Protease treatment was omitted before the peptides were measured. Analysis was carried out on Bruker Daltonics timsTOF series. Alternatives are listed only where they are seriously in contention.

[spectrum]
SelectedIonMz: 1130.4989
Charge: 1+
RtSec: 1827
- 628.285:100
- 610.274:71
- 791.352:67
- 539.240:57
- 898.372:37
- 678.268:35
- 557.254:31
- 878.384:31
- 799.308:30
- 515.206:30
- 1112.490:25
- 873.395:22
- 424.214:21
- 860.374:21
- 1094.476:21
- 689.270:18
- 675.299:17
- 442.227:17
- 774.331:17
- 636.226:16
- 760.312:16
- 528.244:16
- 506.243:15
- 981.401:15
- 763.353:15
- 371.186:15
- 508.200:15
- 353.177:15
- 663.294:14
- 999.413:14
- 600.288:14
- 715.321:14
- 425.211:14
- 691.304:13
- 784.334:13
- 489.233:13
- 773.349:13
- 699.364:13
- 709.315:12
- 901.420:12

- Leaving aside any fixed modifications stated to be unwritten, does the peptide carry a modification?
  No, nothing to report.

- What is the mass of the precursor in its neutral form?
  Applying (m/z − 1.00728) × 1 yields 1129.492 Da.

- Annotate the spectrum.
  {"689.270": "y6", "760.312": "y7 +A", "873.395": "y8 +I", "371.186": "b3 +EQI", "442.227": "b4 +A", "557.254": "b5 +D", "628.285": "b6 +A", "791.352": "b7 +Y", "878.384": "b8 +S", "539.240": "b5-H2O", "610.274": "b6-H2O", "773.349": "b7-H2O", "774.331": "b7-NH3", "860.374": "b8-H2O", "600.288": "a6", "763.353": "a7", "1112.490": "precursor-H2O"}

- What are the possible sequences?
  EQIADAYSSF (prob. 99%)

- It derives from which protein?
  Torsin-1A-interacting protein 1 (TOR1AIP1, Q5JTV8), residues 427 to 436.